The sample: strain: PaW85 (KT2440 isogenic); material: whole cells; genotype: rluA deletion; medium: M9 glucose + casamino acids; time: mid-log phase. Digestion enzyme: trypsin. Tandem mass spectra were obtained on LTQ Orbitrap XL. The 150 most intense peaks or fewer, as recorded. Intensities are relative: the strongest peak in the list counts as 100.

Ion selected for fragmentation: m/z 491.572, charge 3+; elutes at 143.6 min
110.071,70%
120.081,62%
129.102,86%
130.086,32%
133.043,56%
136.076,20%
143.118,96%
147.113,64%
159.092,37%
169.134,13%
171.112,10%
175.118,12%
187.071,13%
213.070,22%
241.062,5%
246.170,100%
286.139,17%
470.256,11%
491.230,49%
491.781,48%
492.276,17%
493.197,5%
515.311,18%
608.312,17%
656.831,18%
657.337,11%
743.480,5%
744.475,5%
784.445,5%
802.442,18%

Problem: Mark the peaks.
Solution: [(147.11, "y1 +K"), (802.44, "y6"), (470.26, "y7²⁺ +H"), (608.31, "y9²⁺ +FE"), (656.83, "y10²⁺ +P"), (493.20, "b7²⁺"), (129.10, "y1-H2O"), (130.09, "y1-NH3"), (784.45, "y6-H2O"), (133.04, "a1"), (110.07, "immonium H"), (120.08, "immonium F"), (159.09, "immonium W"), (657.34, "y10²⁺ 13C")]

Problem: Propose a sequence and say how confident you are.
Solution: C[Carbamidomethyl]PFEHWQLEVK
Estimated confidence: confident

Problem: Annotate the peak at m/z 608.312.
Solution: The peak at m/z 608.312 is assigned to y9²⁺, which represents the last 9 residues (FEHWQLEVK), charge 2+.

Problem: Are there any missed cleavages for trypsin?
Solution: It has none.